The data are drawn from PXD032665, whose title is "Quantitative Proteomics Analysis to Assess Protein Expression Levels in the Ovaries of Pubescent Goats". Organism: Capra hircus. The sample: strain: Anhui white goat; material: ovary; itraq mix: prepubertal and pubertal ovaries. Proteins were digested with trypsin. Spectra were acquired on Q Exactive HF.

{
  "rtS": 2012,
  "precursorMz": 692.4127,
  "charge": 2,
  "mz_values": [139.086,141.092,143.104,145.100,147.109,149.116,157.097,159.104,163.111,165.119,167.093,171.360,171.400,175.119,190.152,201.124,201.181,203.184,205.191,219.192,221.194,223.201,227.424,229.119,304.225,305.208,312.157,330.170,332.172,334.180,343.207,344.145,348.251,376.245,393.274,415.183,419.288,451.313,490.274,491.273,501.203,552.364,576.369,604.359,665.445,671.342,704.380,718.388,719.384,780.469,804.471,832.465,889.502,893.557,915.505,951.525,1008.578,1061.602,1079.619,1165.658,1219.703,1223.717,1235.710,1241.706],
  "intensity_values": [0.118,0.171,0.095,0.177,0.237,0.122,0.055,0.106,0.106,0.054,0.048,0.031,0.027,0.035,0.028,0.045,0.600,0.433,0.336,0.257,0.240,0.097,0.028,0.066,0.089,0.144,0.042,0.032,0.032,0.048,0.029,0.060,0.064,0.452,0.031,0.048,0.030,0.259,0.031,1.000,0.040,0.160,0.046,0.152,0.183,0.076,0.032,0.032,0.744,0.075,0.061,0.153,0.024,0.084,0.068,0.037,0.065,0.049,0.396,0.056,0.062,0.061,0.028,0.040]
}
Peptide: (itraq8)-ADIDLTK(itraq8)
Match confidence: 95%
Mods: an iTRAQ 8-plex tag on the N-terminus and an iTRAQ 8-plex tag on K7; Elemental formula: C47[13C]14H106N14[15N]2O19; Mass error: -8.8 ppm; Matched intensity: 44%; Bond coverage: 6 of 6; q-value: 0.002; Residues whose order the peaks leave open: none
Peaks accounted for:
451.313 → y1
552.364 → y2
665.445 → y3
780.469 → y4
893.557 → y5
1008.578 → y6
376.245 → b1
491.273 → b2
604.359 → b3
719.384 → b4
832.465 → b5
915.505 → b6-H2O
348.251 → a1
576.369 → a3
804.471 → a5
344.145 → int. DID
305.208 → tag ion